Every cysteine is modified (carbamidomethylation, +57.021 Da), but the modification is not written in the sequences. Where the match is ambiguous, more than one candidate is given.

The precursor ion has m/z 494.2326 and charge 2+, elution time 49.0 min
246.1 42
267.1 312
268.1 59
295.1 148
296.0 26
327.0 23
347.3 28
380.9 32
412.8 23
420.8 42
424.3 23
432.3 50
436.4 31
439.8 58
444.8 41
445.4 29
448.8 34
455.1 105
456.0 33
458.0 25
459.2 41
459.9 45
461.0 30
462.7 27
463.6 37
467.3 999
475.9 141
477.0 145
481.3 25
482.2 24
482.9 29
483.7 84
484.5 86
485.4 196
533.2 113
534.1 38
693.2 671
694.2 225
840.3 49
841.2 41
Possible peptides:
1. FFCTGEVK	0.99
Modified residues: only the fixed ones; Chemical formula: C45H66N10O13S; Theoretical neutral mass: 986.4532 Da; Precursor mass error: -2.5 ppm; Backbone bonds with an ion: 5 of 7; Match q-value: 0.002; Measured neutral mass: 986.451 Da
Labelled peaks:
246.1 y2
432.3 y4
533.2 y5
693.2 y6
840.3 y7
295.1 b2
455.1 b3
267.1 a2
485.4 precursor-H2O^2
456.0 b3 M+1
534.1 y5 M+1
694.2 y6 M+1

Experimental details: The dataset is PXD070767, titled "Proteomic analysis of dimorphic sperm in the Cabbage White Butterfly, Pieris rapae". Species sampled: Pieris rapae rapae. Sperm from ejaculatory duct separated by panning in PBS with protease inhibitor, pelleted; tryptic peptides on 50 cm PepMap C18, 240 min gradient, Orbitrap Fusion Lumos DDA positive mode, CID MS2; label-free quantification in Proteome Discoverer 2.4. Sample details: health: wild-caught adult male. Protein digestion was performed with trypsin. Acquisition: CID on Orbitrap Fusion Lumos. The fragment scans are low resolution (about ±0.5 m/z).